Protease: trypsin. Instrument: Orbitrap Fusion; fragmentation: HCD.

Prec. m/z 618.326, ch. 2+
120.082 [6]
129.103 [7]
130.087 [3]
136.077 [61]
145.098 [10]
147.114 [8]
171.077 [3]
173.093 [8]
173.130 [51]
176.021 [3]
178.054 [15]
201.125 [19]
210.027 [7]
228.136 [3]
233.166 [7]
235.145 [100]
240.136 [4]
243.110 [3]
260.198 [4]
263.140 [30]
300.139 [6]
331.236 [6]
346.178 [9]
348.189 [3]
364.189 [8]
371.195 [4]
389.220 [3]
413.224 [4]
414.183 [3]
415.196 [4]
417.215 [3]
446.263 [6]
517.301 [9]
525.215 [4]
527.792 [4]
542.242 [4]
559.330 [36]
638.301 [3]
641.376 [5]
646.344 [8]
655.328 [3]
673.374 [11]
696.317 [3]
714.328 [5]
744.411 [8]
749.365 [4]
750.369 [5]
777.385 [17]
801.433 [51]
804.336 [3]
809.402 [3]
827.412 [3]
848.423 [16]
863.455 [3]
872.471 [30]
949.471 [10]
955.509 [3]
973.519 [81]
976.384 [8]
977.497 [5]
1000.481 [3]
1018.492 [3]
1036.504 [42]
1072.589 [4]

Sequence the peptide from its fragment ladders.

The neutral mass of the precursor (m/z 618.326, 2+) is 1234.637 Da.

y ions: C-terminus first, starting mass water plus a proton (19.018):
y1 147.114: +128.096 = K
y2 260.198: +113.084 = L/I
y3 331.236: +71.038 = A
y5 559.330: +228.094 = a gap (could be D + L/I, or E + V, or M + P, or N + N, in either order)
y6 673.374: +114.044 = N
y7 744.411: +71.037 = A
y8 801.433: +57.022 = G
y9 872.471: +71.038 = A
y10 973.519: +101.048 = T
y11 1072.589: +99.070 = V
The whole peptide (MH+) lies 163.06 above the last y ion, matching Y

Series: b; read from: N-terminus; start: a proton (1.007):
b2 263.140: +262.133 = a gap (could be V + Y, in either order)
b3 364.189: +101.049 = T

Sequence with mass gaps: YVTAGAN(228.094 Da)ALK. L stands for leucine or isoleucine, which have the same mass.

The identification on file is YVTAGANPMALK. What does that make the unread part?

PM weighs 228.093, for the gap of 228.094.
Its calculated mass is 1234.638 Da, and the precursor gives 1234.637.

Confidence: 0.99
Peaks accounted for:
mz,ion
235.15,a_2+
973.52,y_10+
136.08,imm Y
801.43,y_8+
173.13,VT-CO internal
559.33,y_5+
872.47,y_9+
263.14,b_2+
201.13,VT internal
673.37,y_6+
145.10,TA-CO internal
346.18,b_3-H2O+
364.19,b_3+
173.09,TA internal
744.41,y_7+
147.11,y_1+
129.10,y_1-H2O+
300.14,PMA internal
331.24,y_3+
260.20,y_2+
413.22,PMAL internal
527.79,y_11-H2O++
1072.59,y_11+
414.18,ANPM internal
130.09,y_1-NH3+
955.51,y_10-H2O+
243.11,GAN internal
417.22,b_4-H2O+